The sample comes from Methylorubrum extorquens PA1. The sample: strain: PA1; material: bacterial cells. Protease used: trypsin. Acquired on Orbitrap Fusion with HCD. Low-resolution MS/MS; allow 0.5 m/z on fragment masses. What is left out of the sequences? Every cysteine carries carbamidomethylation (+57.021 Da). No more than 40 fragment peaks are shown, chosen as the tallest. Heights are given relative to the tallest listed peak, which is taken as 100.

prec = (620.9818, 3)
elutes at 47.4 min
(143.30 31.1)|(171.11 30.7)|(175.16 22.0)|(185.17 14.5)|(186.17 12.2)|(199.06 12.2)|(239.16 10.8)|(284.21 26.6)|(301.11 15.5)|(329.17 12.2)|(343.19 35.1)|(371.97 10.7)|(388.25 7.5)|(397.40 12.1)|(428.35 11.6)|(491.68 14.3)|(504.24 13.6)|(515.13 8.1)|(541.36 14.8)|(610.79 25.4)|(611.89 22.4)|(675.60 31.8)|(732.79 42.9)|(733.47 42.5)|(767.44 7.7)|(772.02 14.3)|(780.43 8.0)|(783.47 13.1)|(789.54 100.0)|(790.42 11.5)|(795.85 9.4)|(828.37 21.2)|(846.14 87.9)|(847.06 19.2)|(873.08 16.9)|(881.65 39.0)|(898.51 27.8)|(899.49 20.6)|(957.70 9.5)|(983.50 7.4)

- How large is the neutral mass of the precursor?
  First m/z − 1.00728, then × 3: 1859.924 Da.

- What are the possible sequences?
  VAILDEARESTGDTVER (0.99)

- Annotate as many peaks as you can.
  143.30 a2, 171.11 b2, 175.16 y1, 284.21 b3, 397.40 b4, 504.24 y4, 610.79 y11^2, 675.60 y12^2, 732.79 y13^2, 780.43 y14-H2O^2, 789.54 y14^2, 846.14 y15^2, 881.65 y16^2

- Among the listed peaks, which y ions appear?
  y1, y4, y11, y12, y13, y14, y15 and y16.

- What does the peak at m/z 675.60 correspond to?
  m/z 675.60 is identified as y12^2, representing the last 12 residues (EARESTGDTVER), charge 2+.

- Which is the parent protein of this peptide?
  DNA topoisomerase 4 subunit B (parE, A0AAX3WA19), residues 642 to 658.

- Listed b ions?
  b2, b3 and b4.